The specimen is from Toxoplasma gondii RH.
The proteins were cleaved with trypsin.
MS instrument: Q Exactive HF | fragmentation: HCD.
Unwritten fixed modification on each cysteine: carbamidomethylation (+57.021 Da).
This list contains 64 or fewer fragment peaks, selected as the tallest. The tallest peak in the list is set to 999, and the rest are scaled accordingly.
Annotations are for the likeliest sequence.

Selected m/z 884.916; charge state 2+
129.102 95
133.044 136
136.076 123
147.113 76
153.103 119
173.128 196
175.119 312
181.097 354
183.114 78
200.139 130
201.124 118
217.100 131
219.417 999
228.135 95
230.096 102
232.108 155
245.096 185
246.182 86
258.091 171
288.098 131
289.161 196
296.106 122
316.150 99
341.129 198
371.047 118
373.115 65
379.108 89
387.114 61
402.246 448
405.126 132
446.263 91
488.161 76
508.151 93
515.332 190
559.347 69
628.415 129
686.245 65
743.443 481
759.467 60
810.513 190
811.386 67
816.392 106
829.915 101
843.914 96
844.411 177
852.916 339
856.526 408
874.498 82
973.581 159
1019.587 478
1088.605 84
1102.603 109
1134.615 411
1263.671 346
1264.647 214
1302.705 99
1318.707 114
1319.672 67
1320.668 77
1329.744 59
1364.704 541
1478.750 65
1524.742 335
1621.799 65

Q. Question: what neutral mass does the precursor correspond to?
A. Neutral mass: 1767.817 Da; formula: (m/z − 1.00728) × 2.

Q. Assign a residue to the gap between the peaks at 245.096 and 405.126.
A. Measured gap 160.030 versus residue mass 160.031: a match to cysteine (C) with carbamidomethylation.

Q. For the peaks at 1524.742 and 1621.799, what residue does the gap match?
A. The observed gap, 97.057, agrees with the residue mass of proline (P), 97.053.

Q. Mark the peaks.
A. 133.044 (Imm-C(cam)) | 136.076 (Imm-Y) | 175.119 (y1) | 181.097 (b2-CH4SO) | 200.139 (internal LN-CO) | 217.100 (a2) | 228.135 (internal LN) | 230.096 (internal PC-CO) | 245.096 (b2) | 258.091 (internal PC) | 289.161 (y2) | 341.129 (b3-CH4SO) | 387.114 (b3-H2O) | 402.246 (y3) | 405.126 (b3) | 488.161 (b4-H2O) | 515.332 (y4) | 628.415 (y5) | 686.245 (b6-CH4SO) | 743.443 (y6) | 852.916 (parent-CH4SO 2+) | 856.526 (y7) | 1019.587 (y8) | 1134.615 (y9) | 1263.671 (y10) | 1364.704 (y11) | 1524.742 (y12) | 1621.799 (y13)

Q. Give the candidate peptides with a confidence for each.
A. M[Oxidation]PCTEDYLS[Formyl]LILNR
How sure: 90%

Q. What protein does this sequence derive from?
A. Albumin (ALB, P02769, Bos taurus), residues 469 to 482.

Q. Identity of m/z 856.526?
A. The ion at m/z 856.526 is y7, corresponding to the last 7 residues (LSLILNR), charge 1+.